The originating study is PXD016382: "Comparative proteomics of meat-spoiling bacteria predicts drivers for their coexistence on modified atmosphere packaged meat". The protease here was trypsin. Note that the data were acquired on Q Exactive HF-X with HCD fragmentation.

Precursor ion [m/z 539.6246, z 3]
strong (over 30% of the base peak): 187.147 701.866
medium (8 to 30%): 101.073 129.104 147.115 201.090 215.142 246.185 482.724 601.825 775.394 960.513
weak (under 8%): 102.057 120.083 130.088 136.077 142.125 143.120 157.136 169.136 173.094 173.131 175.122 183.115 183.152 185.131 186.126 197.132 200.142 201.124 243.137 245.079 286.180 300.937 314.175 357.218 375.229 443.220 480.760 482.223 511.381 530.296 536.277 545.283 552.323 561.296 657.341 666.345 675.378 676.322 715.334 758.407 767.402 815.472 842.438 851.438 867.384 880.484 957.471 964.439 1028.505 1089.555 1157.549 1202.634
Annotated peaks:
- 147.115: y1+ +K
- 246.185: y2+ +V
- 375.229: y3+ +E
- 561.296: y5+ +AD
- 676.322: y6+ +D
- 775.394: y7+ +V
- 960.513: y9+ +GK
- 480.760: y9++
- 1089.555: y10+ +E
- 545.283: y10++
- 1202.634: y11+ +L
- 601.825: y11++
- 666.345: y12++ +E
- 701.866: y13++ +A
- 758.407: y14++ +L
- 215.142: b2+ +TL
- 286.180: b3+ +A
- 129.104: y1-H2O+
- 130.088: y1-NH3+
- 357.218: y3-H2O+
- 536.277: y10-H2O++
- 657.341: y12-H2O++
- 197.132: b2-H2O+
- 187.147: a2+
- 157.136: internal-LA-CO
- 173.094: internal-AE-CO
- 185.131: internal-LA
- 186.126: internal-GK
- 201.090: internal-AE
- 243.137: internal-EL
- 245.079: internal-DE
- 314.175: internal-LAE
- 443.220: internal-AELE
- 102.057: Imm-E
Top hit: TLAELEGKVDADEVK
Confidence: very high
Modified residues: none; Theoretical neutral mass: 1615.8305 Da; Matched intensity: 78%; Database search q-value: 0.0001; Source protein: Chaperone protein DnaK (dnaK, A0AAW9JWT8); Position in protein: 520-534; Organism: Carnobacterium maltaromaticum; Precursor neutral mass: 1615.852 Da